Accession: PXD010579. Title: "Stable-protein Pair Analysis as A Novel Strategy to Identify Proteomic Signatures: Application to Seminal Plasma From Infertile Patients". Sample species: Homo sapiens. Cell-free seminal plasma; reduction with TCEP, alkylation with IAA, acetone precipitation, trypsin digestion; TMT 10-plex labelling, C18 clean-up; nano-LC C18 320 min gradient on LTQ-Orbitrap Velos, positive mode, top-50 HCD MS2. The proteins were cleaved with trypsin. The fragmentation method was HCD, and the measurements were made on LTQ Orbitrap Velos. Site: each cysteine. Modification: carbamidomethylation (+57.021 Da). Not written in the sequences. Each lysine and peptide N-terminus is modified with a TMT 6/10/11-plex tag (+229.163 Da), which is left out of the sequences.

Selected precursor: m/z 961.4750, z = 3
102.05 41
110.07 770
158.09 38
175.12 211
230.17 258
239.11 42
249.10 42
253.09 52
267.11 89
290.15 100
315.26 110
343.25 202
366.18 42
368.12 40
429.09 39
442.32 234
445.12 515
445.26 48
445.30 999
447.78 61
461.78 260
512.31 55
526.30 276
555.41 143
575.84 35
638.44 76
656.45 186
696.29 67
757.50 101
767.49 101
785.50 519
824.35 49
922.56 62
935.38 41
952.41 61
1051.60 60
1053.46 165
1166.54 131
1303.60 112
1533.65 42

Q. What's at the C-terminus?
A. Arginine [R].

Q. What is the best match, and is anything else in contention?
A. IVITEHEVAQDDHLTQQYNEDR - confident

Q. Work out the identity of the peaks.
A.
| m/z | ion |
|---|---|
| 102.05 | E immonium |
| 110.07 | H immonium |
| 158.09 | y1-NH3 |
| 175.12 | y1 |
| 230.17 | whole tag |
| 239.11 | internal EH-CO |
| 249.10 | internal EH-H2O |
| 253.09 | internal DH |
| 267.11 | internal EH |
| 290.15 | y2 |
| 315.26 | a1 |
| 343.25 | b1 |
| 366.18 | internal HEV |
| 368.12 | internal DDH |
| 442.32 | b2 |
| 461.78 | b6^2+ |
| 526.30 | b7^2+ |
| 555.41 | b3 |
| 575.84 | b8^2+ |
| 638.44 | b4-H2O |
| 656.45 | b4 |
| 696.29 | y5 |
| 757.50 | a5 |
| 767.49 | b5-H2O |
| 785.50 | b5 |
| 824.35 | y6 |
| 922.56 | b6 |
| 935.38 | y7-NH3 |
| 952.41 | y7 |
| 1051.60 | b7 |
| 1053.46 | y8 |
| 1166.54 | y9 |
| 1303.60 | y10 |
| 1533.65 | y12 |

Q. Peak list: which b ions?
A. b1, b2, b3, b4, b5, b6, b7 and b8.